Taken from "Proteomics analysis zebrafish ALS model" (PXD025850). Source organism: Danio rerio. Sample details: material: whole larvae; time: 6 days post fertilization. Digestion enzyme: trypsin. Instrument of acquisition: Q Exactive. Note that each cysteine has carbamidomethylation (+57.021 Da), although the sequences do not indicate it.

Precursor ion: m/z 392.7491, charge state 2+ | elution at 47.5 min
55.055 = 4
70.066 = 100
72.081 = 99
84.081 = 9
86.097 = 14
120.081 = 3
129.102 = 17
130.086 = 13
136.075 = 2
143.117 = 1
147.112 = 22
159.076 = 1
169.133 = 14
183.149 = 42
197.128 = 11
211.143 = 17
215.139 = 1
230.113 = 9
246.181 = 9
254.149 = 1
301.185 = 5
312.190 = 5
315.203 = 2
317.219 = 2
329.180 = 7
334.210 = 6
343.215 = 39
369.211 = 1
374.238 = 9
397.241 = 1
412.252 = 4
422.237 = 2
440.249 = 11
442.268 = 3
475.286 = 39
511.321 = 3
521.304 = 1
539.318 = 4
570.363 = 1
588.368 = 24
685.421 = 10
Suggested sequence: VPLTGAVK [99%]
Mods: none
Molecular formula: C36H65N9O10
Theoretical neutral mass: 783.4854 Da
Share of listed intensity explained: 95%
Protein: Calcium-transporting ATPase (atp2a1l, A0A2R8RK22)
Location: 532-539
Organism: Danio rerio
Order taken from the database: none
Fragment matches:
55.055 = 4 ?
70.066 = 100 imm P
72.081 = 99 imm V
84.081 = 9 imm K-NH3
86.097 = 14 imm L/I
120.081 = 3 ?
129.102 = 17 y1-H2O
130.086 = 13 y1-NH3
136.075 = 2 ?
143.117 = 1 ?
147.112 = 22 y1
159.076 = 1 int TG
169.133 = 14 a2
183.149 = 42 int PL-CO
197.128 = 11 b2
211.143 = 17 int PL
215.139 = 1 int LT
230.113 = 9 int TGA
246.181 = 9 y2
254.149 = 1 ?
301.185 = 5 ?
312.190 = 5 int PLT
315.203 = 2 ?
317.219 = 2 y3
329.180 = 7 int TGAV
334.210 = 6 y7-H2O 2+
343.215 = 39 y7 2+
369.211 = 1 int PLTG
374.238 = 9 y4
397.241 = 1 ?
412.252 = 4 ?
422.237 = 2 ?
440.249 = 11 int PLTGA
442.268 = 3 ?
475.286 = 39 y5
511.321 = 3 a6
521.304 = 1 b6-H2O
539.318 = 4 b6
570.363 = 1 y6-H2O
588.368 = 24 y6
685.421 = 10 y7